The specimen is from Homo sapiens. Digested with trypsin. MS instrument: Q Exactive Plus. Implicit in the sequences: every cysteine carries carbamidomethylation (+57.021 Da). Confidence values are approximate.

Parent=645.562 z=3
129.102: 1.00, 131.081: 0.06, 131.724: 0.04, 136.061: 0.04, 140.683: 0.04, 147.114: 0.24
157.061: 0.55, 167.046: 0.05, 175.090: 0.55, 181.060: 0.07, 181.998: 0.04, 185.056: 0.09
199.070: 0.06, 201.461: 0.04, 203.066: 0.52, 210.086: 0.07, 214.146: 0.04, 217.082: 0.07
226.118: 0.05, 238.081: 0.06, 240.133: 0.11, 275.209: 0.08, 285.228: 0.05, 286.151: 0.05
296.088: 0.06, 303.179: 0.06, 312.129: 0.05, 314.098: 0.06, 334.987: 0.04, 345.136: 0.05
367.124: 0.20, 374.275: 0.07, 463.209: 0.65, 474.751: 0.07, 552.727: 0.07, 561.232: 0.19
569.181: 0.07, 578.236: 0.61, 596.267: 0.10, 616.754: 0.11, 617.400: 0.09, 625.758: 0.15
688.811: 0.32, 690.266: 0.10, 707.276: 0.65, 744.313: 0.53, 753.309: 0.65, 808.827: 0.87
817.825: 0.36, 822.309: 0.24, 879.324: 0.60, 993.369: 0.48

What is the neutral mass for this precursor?
With 1.00728 as the proton mass, (m/z − 1.00728) × 3 = 1933.664 Da.

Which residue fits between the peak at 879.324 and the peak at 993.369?
Here the gap is 114.045, a match for asparagine (N) with its residue mass of 114.043.

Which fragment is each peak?
303.18 y2 | 463.21 y3 | 578.24 y4 | 707.28 y5 | 822.31 y6 | 879.32 y7 | 993.37 y8 | 561.23 y9++ | 625.76 y10++ | 690.27 y11++ | 203.07 b2 | 286.15 y2-NH3 | 345.14 y5-H2O++ | 552.73 y9-NH3++ | 616.75 y10-H2O++ | 753.31 y13-H3PO4++ | 817.83 y14-H3PO4++ | 185.06 b2-H2O | 314.10 b3-H2O

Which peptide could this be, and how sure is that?
SDES[+79.9663]GEEKNGDEDCQR
P(correct): 0.99
Not ruled out: none found